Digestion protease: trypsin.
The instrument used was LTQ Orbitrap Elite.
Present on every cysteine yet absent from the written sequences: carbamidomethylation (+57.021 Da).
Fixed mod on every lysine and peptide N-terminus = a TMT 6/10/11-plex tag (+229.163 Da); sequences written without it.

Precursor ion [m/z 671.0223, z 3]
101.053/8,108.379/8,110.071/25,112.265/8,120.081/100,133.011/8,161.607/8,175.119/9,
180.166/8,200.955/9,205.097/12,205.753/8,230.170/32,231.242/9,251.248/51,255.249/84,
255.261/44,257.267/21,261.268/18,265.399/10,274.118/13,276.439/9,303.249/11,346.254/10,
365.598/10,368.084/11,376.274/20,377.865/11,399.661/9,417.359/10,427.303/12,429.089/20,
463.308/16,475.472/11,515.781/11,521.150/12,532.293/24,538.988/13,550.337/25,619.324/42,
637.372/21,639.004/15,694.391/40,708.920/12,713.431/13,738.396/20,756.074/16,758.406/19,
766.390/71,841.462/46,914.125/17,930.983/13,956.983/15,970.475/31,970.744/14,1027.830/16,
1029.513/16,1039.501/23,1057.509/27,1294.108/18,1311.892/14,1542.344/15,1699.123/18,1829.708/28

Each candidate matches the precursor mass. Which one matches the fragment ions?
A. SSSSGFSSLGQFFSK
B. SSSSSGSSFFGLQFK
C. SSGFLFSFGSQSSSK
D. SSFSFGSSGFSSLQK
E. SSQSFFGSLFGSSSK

E
Number of matched b and y ions: 2 for A, 1 for B, 4 for C, 1 for D and 11 for E.

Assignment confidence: 99%
Assignments: 376.274 (y1), 463.308 (y2), 550.337 (y3), 637.372 (y4), 694.391 (y5), 841.462 (y6), 532.293 (b3), 619.324 (b4), 766.390 (b5), 970.475 (b7), 1057.509 (b8), 1039.501 (b8-H2O), 738.396 (a5), 1029.513 (a8), 120.081 (imm F), 230.170 (tag ion)